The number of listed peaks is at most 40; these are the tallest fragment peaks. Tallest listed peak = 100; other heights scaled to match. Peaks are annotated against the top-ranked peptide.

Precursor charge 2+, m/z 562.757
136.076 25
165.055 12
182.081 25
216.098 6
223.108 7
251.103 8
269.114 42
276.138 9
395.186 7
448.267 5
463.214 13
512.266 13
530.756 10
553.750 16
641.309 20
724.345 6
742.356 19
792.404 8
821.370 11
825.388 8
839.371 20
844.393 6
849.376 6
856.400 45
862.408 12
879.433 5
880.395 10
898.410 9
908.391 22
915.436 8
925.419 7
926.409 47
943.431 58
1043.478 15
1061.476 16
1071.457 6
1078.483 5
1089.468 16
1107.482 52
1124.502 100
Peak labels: 182.081 = y1 +Y | 269.114 = y2 +S | 849.376 = y7 | 276.138 = b2 +M[+15.9949]K | 512.266 = b4 +HV | 641.309 = b5 +E | 742.356 = b6 +T | 856.400 = b7 +N | 943.431 = b8 +S | 251.103 = y2-H2O | 395.186 = b3-H2O | 448.267 = b4-CH4SO | 724.345 = b6-H2O | 792.404 = b7-CH4SO | 839.371 = b7-NH3 | 879.433 = b8-CH4SO | 925.419 = b8-H2O | 926.409 = b8-NH3 | 463.214 = b8-H2O²⁺ | 915.436 = a8 | 530.756 = parent-CH4SO²⁺ | 553.750 = parent-H2O²⁺ | 1124.502 = parent | 216.098 = int. TN | 136.076 = Y immonium
Top candidate: M[+15.9949]KHVETNSY
Confidence: 0.99
Chemical formula: C47H73N13O17S; Share of listed intensity explained: 72%; Protein: Villin-1 (VIL1, P09327); Location: 126-134; Organism: Homo sapiens; Precursor neutral mass: 1123.499 Da; Residues whose order the peaks leave open: M1-K2, H3-V4

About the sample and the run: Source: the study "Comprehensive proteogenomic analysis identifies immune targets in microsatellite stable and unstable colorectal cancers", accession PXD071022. Biological source: Homo sapiens. Sample conditions: material: primary tumor tissue (colon); clinical group: colorectal adenocarcinoma; extract: HLA class I peptides (W6/32 immunoprecipitation). No protease digestion was performed before the peptides were measured. Data acquired on Orbitrap Ascend.